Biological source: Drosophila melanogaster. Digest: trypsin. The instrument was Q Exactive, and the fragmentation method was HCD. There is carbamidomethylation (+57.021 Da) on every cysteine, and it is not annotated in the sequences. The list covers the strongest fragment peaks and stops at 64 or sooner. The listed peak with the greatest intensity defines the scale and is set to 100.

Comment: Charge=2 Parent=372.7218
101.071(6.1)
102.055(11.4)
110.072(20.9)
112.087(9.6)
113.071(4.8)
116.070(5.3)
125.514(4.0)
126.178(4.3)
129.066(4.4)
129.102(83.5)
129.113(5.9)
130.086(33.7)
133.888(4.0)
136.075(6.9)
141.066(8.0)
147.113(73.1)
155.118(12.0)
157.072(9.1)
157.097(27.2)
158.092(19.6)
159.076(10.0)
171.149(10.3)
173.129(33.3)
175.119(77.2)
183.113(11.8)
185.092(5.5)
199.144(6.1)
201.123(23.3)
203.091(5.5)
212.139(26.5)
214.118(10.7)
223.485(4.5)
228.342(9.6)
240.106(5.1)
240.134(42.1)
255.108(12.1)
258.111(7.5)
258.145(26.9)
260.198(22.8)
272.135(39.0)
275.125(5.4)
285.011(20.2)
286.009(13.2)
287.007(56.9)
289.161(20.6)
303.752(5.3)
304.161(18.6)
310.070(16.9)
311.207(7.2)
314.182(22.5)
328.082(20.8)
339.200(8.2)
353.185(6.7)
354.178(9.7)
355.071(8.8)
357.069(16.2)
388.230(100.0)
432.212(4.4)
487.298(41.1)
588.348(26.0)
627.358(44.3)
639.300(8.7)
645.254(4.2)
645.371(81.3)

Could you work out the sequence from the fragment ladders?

Converting the precursor at m/z 372.7218 (2+) to neutral mass gives 743.429 Da.

y ions, from the C-terminus, starting at water plus a proton (19.018):
y1 175.119: +156.101 = R
y2 289.161: +114.042 = N
y3 388.230: +99.069 = V
y4 487.298: +99.068 = V
y5 588.348: +101.050 = T
y6 645.371: +57.023 = G
Between the last y ion and the whole peptide (MH+): 99.07 = V

b series, read from the N-terminus, beginning at a proton (1.007):
b 157.097: +156.090 = a gap that could be R, or G + V
b 258.145: +101.048 = T

The peptide matched here is VGTVVNR; its mass is calculated as 743.429 Da.

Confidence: confident, 99%
Explained peaks: imm R-NH3 at 112.087, a2 at 129.102, imm R at 129.113, internal GT-H2O at 141.066, b2 at 157.097, y1-NH3 at 158.092, internal GT at 159.076, internal VV-CO at 171.149, internal TV-CO at 173.129, y1 at 175.119, internal TV-H2O at 183.113, internal VV at 199.144, internal TV at 201.123, internal VN at 214.118, b3-H2O at 240.134, b3 at 258.145, y2-NH3 at 272.135, y2 at 289.161, y6-H2O²⁺ at 314.182, b4-H2O at 339.200, y3 at 388.230, y4 at 487.298, y5 at 588.348, y6-H2O at 627.358, y6 at 645.371